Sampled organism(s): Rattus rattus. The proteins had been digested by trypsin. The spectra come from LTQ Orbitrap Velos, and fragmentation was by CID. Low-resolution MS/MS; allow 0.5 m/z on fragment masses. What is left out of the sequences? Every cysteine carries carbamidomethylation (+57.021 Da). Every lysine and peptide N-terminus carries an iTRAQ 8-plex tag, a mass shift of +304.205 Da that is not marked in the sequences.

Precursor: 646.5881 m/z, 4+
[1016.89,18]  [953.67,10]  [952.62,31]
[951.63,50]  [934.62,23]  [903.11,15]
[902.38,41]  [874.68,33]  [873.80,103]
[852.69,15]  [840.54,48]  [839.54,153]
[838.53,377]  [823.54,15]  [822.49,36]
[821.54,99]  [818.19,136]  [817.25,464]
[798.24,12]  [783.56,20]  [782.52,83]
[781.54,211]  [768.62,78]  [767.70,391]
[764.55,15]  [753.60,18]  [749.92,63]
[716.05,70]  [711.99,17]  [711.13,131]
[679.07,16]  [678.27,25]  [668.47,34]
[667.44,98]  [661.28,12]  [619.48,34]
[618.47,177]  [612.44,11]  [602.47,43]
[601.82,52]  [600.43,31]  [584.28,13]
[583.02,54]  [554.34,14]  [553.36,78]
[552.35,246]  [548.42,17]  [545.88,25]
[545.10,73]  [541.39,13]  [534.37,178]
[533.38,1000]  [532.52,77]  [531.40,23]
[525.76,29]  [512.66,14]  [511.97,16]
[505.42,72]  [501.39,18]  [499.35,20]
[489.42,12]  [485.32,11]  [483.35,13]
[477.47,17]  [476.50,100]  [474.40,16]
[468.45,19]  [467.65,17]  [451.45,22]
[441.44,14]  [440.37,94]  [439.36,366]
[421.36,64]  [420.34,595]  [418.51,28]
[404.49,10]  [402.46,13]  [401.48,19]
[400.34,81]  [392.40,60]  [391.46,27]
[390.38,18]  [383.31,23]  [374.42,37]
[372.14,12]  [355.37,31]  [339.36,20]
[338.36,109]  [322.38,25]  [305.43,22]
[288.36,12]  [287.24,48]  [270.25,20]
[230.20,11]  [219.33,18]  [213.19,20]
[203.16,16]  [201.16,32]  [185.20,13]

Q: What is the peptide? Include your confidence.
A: SPEYPDGRDVIVIGNDITYR
Probability: 99%

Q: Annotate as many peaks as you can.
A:
y2: 338.36
b1: 392.40
y3: 439.36
y3+i: 440.37
y8²⁺: 476.50
y4: 552.35
y4+i: 553.36
b3-H2O: 600.43
b3: 618.47
b3+i: 619.48
y5: 667.44
y5+i: 668.47
b10²⁺: 711.13
y13²⁺ or b11²⁺: 767.70
y6 or b4: 781.54
b12²⁺: 817.25
y7-NH3: 821.54
y7-NH3+i: 822.49
y7: 838.53
y7+i: 839.54
b13²⁺: 873.80
y8-NH3: 934.62
y8: 951.63
y8+i: 952.62

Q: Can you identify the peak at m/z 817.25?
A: m/z 817.25 = b12²⁺; the first 12 residues (SPEYPDGRDVIV), charge 2+.

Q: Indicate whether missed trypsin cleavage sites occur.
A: 1 missed, following R8.

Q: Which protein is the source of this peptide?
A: Acetyl-CoA carboxylase 1 (Acaca, P11497, Rattus norvegicus), residues 1667 to 1686.